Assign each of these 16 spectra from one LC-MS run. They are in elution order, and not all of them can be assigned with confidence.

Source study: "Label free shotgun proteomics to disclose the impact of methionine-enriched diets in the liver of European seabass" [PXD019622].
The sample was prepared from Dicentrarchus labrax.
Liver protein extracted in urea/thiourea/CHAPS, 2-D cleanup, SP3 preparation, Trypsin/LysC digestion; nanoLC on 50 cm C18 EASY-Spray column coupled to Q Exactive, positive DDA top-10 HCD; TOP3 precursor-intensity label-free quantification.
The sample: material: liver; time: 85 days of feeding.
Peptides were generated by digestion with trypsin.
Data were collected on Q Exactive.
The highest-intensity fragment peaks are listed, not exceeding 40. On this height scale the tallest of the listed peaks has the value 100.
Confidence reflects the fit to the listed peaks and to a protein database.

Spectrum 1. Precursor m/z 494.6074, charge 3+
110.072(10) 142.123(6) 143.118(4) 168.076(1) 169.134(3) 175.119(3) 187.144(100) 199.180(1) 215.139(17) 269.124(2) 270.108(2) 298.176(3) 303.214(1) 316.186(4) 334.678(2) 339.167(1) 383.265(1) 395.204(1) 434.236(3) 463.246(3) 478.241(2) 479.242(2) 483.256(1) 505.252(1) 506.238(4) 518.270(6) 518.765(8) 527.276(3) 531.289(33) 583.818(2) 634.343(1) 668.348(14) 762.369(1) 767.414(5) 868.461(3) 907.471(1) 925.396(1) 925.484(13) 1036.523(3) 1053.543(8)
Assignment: TITIQGTVHPSATR - 99%
Explained intensity: 88%
Protein match: Galectin (LOC127362363, A0A8C4DDN3)
Ions assigned:
* 110.07 = imm H
* 175.12 = y1
* 187.14 = a2
* 215.14 = b2
* 298.18 = b3-H2O
* 316.19 = b3
* 334.68 = y6^2
* 395.20 = internal GTVH
* 434.24 = y4
* 463.25 = y9^2
* 518.27 = y10-H2O^2
* 518.77 = y10-NH3^2
* 527.28 = y10^2
* 531.29 = y5
* 583.82 = y11^2
* 634.34 = y12^2
* 668.35 = y6
* 767.41 = y7
* 868.46 = y8
* 907.47 = y9-H2O
* 925.48 = y9
* 1036.52 = y10-NH3
* 1053.54 = y10

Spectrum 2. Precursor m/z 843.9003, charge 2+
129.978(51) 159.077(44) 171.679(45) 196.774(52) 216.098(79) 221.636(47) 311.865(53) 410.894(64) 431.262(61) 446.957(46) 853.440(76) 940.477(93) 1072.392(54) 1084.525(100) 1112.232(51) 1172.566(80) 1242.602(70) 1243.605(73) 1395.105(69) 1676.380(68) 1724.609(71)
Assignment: TGASQASGSSSTSFGNLK - 90%
Explained intensity: 44%
Ions assigned:
* 159.08 = b2
* 216.10 = internal GAS
* 431.26 = y4
* 853.44 = y8
* 940.48 = y9
* 1084.53 = y11
* 1242.60 = y13
* 1243.61 = y13+i

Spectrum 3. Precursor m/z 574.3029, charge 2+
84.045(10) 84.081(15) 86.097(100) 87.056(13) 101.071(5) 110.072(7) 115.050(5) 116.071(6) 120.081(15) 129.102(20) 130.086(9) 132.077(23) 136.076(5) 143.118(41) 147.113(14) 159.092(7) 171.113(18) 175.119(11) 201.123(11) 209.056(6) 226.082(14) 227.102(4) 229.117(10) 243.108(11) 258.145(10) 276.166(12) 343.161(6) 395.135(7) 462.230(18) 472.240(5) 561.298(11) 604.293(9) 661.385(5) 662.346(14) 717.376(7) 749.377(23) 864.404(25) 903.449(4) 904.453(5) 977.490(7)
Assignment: GIIDSTVGETR - 99%
Explained intensity: 59%
Protein match: Calcium-transporting ATPase (LOC127372151, A0A8C4IHK8)
Ions assigned:
* 84.05 = imm E-H2O
* 86.10 = imm L/I
* 143.12 = a2
* 171.11 = b2
* 175.12 = y1
* 201.12 = internal TV
* 229.12 = internal ID
* 258.15 = internal TVG
* 276.17 = y2
* 462.23 = y4
* 561.30 = y5
* 662.35 = y6
* 749.38 = y7
* 864.40 = y8
* 977.49 = y9

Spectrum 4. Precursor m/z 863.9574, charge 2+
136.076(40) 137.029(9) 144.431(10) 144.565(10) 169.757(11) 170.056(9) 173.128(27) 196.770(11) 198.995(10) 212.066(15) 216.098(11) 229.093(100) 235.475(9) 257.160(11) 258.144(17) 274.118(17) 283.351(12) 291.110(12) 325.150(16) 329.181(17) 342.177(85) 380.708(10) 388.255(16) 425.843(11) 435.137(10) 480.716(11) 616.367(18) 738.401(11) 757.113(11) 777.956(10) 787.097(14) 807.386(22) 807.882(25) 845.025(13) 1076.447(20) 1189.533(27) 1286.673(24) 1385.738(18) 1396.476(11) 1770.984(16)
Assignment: NNLVNNTNQVEVLQK - 90%
Explained intensity: 44%
Protein match: RNA helicase (DDX19B, E6ZFF1)
Ions assigned:
* 212.07 = b2-NH3
* 216.10 = internal NT
* 229.09 = b2
* 257.16 = y2-H2O
* 258.14 = y2-NH3
* 325.15 = b3-NH3
* 342.18 = b3
* 388.26 = y3
* 616.37 = y5
* 1286.67 = y11
* 1385.74 = y12

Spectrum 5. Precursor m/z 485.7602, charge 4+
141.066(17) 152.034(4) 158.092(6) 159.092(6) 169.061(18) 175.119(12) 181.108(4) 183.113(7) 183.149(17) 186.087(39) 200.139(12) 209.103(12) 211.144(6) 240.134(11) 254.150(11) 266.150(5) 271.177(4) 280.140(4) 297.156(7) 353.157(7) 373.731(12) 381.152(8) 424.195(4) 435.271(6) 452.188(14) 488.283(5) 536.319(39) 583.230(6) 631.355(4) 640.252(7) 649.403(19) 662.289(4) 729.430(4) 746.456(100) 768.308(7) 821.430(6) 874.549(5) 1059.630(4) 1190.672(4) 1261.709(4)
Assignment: ANIGDAHAMGQKPITFLR - 99%
Explained intensity: 73%
Ions assigned:
* 158.09 = a2
* 169.06 = b2-NH3
* 175.12 = y1
* 181.11 = internal AH-CO
* 183.15 = internal PI-CO
* 186.09 = b2
* 209.10 = internal AH
* 211.14 = internal PI
* 271.18 = a3
* 280.14 = internal AHA
* 373.73 = y6^2
* 381.15 = internal GDAH
* 435.27 = y3
* 536.32 = y4
* 631.36 = y11^2
* 649.40 = y5
* 662.29 = b7-NH3
* 729.43 = y6-NH3
* 746.46 = y6
* 821.43 = y15^2
* 874.55 = y7
* 1059.63 = y9
* 1190.67 = y10
* 1261.71 = y11

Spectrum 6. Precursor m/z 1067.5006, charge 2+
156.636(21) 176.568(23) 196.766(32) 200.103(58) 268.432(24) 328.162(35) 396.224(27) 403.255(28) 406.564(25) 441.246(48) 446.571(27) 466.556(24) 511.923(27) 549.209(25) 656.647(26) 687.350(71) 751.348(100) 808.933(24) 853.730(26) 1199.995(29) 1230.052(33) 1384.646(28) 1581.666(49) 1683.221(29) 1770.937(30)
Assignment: AGAQIIGVNC[Carbamidomethyl]HFDPM[Oxidation]TC[Carbamidomethyl]VK - 60%
Ions assigned:
* 200.10 = b3
* 328.16 = b4
* 441.25 = b5
* 687.35 = y6-CH4SO
* 751.35 = y6

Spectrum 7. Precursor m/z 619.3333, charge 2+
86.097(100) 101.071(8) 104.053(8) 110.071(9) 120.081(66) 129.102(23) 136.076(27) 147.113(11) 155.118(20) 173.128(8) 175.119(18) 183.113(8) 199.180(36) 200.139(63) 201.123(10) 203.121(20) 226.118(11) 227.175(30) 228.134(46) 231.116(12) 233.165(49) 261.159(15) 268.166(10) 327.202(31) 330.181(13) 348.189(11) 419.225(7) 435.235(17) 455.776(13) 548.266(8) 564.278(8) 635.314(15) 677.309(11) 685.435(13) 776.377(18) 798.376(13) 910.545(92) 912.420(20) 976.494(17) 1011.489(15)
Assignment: LLVNYAEPYR - 90%
Explained intensity: 36%
Ions assigned:
* 86.10 = imm L/I
* 136.08 = imm Y
* 175.12 = y1
* 199.18 = a2
* 227.18 = b2
* 327.20 = internal LVN
* 435.24 = y3
* 564.28 = y4
* 635.31 = y5
* 798.38 = y6
* 912.42 = y7
* 1011.49 = y8

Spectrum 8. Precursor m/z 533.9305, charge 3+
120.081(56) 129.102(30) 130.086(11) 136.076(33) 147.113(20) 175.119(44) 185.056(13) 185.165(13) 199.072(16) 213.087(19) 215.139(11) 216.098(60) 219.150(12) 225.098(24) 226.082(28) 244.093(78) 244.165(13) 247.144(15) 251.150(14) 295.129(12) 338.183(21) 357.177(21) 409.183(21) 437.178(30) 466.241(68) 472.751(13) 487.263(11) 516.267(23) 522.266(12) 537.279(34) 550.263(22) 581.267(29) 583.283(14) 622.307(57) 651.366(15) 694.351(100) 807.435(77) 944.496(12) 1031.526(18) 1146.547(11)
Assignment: NEIPDSHILDQYR - 99%
Explained intensity: 71%
Protein match: Cystathionine beta-synthase (LOC127378551, A0A8C4F3S7)
Ions assigned:
* 136.08 = imm Y
* 175.12 = y1
* 213.09 = internal PD
* 216.10 = a2
* 225.10 = internal SH
* 226.08 = b2-H2O
* 244.09 = b2
* 251.15 = internal HI
* 338.18 = y2
* 357.18 = b3
* 437.18 = internal PDSH
* 466.24 = y3
* 472.75 = y7^2
* 516.27 = y8^2
* 550.26 = internal PDSHI
* 581.27 = y4
* 622.31 = y10^2
* 694.35 = y5
* 807.44 = y6
* 944.50 = y7
* 1031.53 = y8
* 1146.55 = y9

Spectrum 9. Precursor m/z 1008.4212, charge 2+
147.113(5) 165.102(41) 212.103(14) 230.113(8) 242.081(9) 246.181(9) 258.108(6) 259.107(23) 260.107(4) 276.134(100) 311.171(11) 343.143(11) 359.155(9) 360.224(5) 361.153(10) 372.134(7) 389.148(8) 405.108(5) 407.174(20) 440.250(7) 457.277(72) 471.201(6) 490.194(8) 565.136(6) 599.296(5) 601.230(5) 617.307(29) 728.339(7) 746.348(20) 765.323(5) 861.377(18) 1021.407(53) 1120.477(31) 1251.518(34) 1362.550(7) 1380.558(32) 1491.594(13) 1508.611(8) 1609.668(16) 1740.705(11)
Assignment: FQMTQEMVC[Carbamidomethyl]DEC[Carbamidomethyl]PNVK - 99%
Explained intensity: 91%
Protein match: DnaJ homolog subfamily B member 11 (dnajb11, A0A8C4IZ11)
Ions assigned:
* 147.11 = y1
* 212.10 = internal PN
* 230.11 = internal TQ
* 246.18 = y2
* 258.11 = internal QE
* 259.11 = b2-NH3
* 260.11 = internal QM
* 276.13 = b2
* 311.17 = internal PNV
* 343.14 = internal QMT-H2O
* 359.16 = internal TQE
* 360.22 = y3
* 361.15 = internal QMT
* 372.13 = internal C[Carbamidomethyl]PN
* 389.15 = internal QEM
* 405.11 = internal C[Carbamidomethyl]DE
* 407.17 = b3
* 440.25 = y4-NH3
* 457.28 = y4
* 471.20 = internal C[Carbamidomethyl]PNV
* 490.19 = internal MTQE
* 565.14 = internal C[Carbamidomethyl]DEC[Carbamidomethyl]
* 617.31 = y5
* 728.34 = y6-H2O
* 746.35 = y6
* 765.32 = b6
* 861.38 = y7
* 1021.41 = y8
* 1120.48 = y9
* 1251.52 = y10
* 1362.55 = y11-H2O
* 1380.56 = y11
* 1491.59 = y12-NH3
* 1508.61 = y12
* 1609.67 = y13
* 1740.71 = y14

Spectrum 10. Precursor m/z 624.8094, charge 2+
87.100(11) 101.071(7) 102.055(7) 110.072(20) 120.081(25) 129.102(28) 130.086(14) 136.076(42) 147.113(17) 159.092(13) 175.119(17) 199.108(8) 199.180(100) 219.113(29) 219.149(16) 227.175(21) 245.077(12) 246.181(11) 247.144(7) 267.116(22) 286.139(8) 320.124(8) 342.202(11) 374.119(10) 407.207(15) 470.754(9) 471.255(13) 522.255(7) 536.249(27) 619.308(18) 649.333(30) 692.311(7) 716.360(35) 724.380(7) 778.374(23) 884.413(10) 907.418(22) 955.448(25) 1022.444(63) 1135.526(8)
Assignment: LLDEEIEMTR - 99%
Explained intensity: 50%
Ions assigned:
* 102.06 = imm E
* 175.12 = y1
* 199.18 = a2
* 227.18 = b2
* 245.08 = internal DE
* 342.20 = b3
* 374.12 = internal DEE
* 407.21 = y3
* 536.25 = y4
* 649.33 = y5
* 778.37 = y6
* 907.42 = y7
* 955.45 = b8-H2O
* 1022.44 = y8
* 1135.53 = y9

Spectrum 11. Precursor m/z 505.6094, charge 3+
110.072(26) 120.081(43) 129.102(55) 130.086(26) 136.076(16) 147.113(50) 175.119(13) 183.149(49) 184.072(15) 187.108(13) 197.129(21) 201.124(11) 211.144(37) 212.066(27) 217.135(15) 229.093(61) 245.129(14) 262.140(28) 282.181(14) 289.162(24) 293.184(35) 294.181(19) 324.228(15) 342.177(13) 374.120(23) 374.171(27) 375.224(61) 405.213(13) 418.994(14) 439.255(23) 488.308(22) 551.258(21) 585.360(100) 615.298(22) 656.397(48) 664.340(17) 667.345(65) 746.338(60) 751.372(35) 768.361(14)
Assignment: LKDEEMIAPILDK - 99%
Explained intensity: 51%
Ions assigned:
* 129.10 = y1-H2O
* 130.09 = y1-NH3
* 147.11 = y1
* 262.14 = y2
* 282.18 = internal IAP
* 293.18 = y5^2
* 324.23 = internal PIL
* 374.12 = internal DEE
* 374.17 = internal EMI
* 375.22 = y3
* 439.26 = internal PILD
* 488.31 = y4
* 585.36 = y5
* 615.30 = b5
* 656.40 = y6
* 746.34 = b6

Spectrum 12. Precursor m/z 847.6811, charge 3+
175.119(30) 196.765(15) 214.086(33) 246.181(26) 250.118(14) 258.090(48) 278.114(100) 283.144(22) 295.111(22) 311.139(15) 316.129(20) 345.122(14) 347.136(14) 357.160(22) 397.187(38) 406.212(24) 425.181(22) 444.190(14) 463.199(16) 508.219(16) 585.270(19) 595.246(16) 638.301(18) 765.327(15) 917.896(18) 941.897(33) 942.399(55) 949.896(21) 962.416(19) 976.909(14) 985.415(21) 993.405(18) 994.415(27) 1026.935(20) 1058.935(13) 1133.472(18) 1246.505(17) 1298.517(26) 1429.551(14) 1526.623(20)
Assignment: GGYFM[Oxidation]SPC[Carbamidomethyl]VLDNC[Carbamidomethyl]RDDMTC[Carbamidomethyl]VK - 85%
Explained intensity: 59%
Protein match: Aldehyde dehydrogenase 9 family, member A1a, tandem duplicate 2 (LOC127350611, A0A8P4JYZ5)
Ions assigned:
* 246.18 = y2
* 250.12 = a3
* 278.11 = b3
* 311.14 = y5-NH3^2
* 345.12 = internal SPC[Carbamidomethyl]
* 357.16 = internal PC[Carbamidomethyl]V
* 397.19 = a4
* 406.21 = y3
* 425.18 = b4
* 444.19 = internal SPC[Carbamidomethyl]V
* 508.22 = b5-CH4SO
* 585.27 = internal PC[Carbamidomethyl]VLD
* 595.25 = b6-CH4SO
* 638.30 = y5
* 941.90 = y15^2
* 942.40 = y15^2+i
* 976.91 = y16-NH3^2
* 985.42 = y16^2
* 1026.94 = y17-CH4SO^2
* 1058.94 = y17^2
* 1298.52 = y10
* 1526.62 = y12

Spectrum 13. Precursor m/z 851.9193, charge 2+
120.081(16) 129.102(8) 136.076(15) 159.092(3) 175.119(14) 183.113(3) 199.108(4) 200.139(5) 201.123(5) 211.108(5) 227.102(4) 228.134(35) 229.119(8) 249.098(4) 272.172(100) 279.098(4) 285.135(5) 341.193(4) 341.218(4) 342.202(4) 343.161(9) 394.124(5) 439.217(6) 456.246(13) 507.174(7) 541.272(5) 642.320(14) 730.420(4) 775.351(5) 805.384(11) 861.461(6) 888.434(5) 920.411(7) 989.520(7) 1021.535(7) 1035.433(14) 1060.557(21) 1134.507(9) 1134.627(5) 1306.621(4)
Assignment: INLDLVDDYPASDPR - 99%
Explained intensity: 69%
Protein match: Nuclear pore complex protein Nup133 (nup133, A0A8C4HK39)
Ions assigned:
* 136.08 = imm Y
* 175.12 = y1
* 200.14 = a2
* 201.12 = internal LD-CO
* 211.11 = b2-NH3
* 228.13 = b2
* 229.12 = internal LD
* 272.17 = y2
* 279.10 = internal DY
* 341.22 = b3
* 342.20 = internal LDL
* 343.16 = internal NLD
* 394.12 = internal DDY
* 439.22 = b4-NH3
* 456.25 = b4
* 642.32 = y6
* 805.38 = y7
* 920.41 = y8
* 1035.43 = y9
* 1134.51 = y10

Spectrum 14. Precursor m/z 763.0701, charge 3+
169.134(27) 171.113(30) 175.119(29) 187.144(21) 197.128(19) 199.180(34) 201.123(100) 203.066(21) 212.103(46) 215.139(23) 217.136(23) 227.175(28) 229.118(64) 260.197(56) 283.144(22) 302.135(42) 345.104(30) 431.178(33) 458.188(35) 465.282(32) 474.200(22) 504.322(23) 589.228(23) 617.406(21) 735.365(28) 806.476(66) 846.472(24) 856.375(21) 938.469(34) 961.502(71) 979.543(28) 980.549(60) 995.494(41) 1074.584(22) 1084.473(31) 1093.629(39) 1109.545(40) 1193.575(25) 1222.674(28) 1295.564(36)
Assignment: AVTGYKDPYTGNTISLFQALK - 90%
Explained intensity: 13%
Ions assigned:
* 171.11 = b2
* 260.20 = y2
* 735.37 = b7
* 806.48 = y7

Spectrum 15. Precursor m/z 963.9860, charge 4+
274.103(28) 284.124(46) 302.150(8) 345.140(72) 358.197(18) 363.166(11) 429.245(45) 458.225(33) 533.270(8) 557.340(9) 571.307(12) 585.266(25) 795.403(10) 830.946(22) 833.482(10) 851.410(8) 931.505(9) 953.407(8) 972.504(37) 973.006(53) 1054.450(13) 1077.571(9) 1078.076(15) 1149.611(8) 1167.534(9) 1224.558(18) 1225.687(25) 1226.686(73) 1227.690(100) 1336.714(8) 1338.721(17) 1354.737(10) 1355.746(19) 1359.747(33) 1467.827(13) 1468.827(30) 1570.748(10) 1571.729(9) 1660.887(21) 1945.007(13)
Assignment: SQGEKEMYTLGITNFPIPGEPGFPLNAMYLKPANK - 90%
Explained intensity: 43%
Ions assigned:
* 284.12 = internal PGE
* 302.15 = internal PGF
* 363.17 = internal TNF
* 429.25 = y4
* 557.34 = y5
* 585.27 = internal PGEPGF
* 830.95 = y15^2
* 833.48 = y7
* 953.41 = b8
* 972.50 = y18^2
* 973.01 = y18^2+i
* 1054.45 = b9
* 1077.57 = y20^2
* 1078.08 = y20^2+i
* 1149.61 = y10
* 1167.53 = b10
* 1224.56 = b11
* 1359.75 = y12
* 1660.89 = y15

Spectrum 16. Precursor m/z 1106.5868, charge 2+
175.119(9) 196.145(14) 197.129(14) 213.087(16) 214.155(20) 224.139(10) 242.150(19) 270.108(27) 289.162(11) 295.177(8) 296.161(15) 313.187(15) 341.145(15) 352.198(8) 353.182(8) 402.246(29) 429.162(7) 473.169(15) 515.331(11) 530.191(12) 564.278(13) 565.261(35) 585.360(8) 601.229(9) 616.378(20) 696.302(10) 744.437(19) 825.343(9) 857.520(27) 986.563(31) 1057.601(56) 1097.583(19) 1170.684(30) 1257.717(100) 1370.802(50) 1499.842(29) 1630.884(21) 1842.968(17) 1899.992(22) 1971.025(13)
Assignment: QLAGPDMEISLAELQTILNR - 99%
Explained intensity: 92%
Protein match: Calpain-1 catalytic subunit (capn1, A0A8C4HFM4)
Ions assigned:
* 175.12 = y1
* 213.09 = internal PD
* 214.16 = a2
* 224.14 = b2-H2O
* 242.15 = b2
* 270.11 = internal GPD
* 289.16 = y2
* 295.18 = b3-H2O
* 296.16 = b3-NH3
* 313.19 = b3
* 341.15 = internal AGPD
* 352.20 = b4-H2O
* 353.18 = b4-NH3
* 402.25 = y3
* 473.17 = internal PDME
* 515.33 = y4
* 564.28 = b6-H2O
* 565.26 = b6-NH3
* 616.38 = y5
* 696.30 = b7-NH3
* 744.44 = y6
* 825.34 = b8-NH3
* 857.52 = y7
* 986.56 = y8
* 1057.60 = y9
* 1097.58 = prec-H2O^2
* 1170.68 = y10
* 1257.72 = y11
* 1370.80 = y12
* 1499.84 = y13
* 1630.88 = y14
* 1842.97 = y16
* 1899.99 = y17
* 1971.03 = y18